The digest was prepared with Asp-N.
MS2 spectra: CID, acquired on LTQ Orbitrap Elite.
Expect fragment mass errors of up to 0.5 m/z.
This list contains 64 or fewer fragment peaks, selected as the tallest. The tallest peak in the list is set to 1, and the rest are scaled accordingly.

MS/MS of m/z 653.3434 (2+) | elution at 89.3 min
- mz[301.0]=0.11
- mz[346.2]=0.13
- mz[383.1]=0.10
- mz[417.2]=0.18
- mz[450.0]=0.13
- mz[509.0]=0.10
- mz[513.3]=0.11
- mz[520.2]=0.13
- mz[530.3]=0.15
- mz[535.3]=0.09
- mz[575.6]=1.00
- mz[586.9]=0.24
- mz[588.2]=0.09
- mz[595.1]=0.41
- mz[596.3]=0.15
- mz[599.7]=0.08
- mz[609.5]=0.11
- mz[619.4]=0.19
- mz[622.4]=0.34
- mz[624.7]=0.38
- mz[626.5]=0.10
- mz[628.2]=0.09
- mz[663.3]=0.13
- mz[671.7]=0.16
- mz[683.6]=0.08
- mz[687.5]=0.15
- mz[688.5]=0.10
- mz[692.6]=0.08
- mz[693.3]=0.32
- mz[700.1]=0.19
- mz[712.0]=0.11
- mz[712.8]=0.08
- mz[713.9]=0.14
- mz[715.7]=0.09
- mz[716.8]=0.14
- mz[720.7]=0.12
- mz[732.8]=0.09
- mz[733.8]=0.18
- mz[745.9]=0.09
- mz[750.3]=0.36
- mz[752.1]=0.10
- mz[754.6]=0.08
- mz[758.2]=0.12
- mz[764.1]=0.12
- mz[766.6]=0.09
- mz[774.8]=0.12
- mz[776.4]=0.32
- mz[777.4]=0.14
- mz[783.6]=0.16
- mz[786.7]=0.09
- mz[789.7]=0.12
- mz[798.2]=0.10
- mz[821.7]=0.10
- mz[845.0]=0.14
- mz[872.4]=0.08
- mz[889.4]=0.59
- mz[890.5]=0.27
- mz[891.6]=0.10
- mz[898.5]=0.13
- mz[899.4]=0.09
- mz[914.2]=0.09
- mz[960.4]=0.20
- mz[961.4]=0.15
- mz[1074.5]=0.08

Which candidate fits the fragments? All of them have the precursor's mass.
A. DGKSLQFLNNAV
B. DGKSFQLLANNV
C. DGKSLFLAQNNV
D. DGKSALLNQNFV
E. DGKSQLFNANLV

DGKSFQLLANNV, labeled B. The counts of b and y ions that match are 7 for A, 12 for B, 7 for C, 3 for D and 7 for E.

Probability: 99%
Labelled peaks: b3 (301.0), y3 (346.2), y4 (417.2), y5-NH3 (513.3), y5 (530.3), b5 (535.3), b6 (663.3), b7 (776.4), b7 isotope (777.4), b8 (889.4), b8 isotope (890.5), b9 (960.4), b9 isotope (961.4), b10 (1074.5)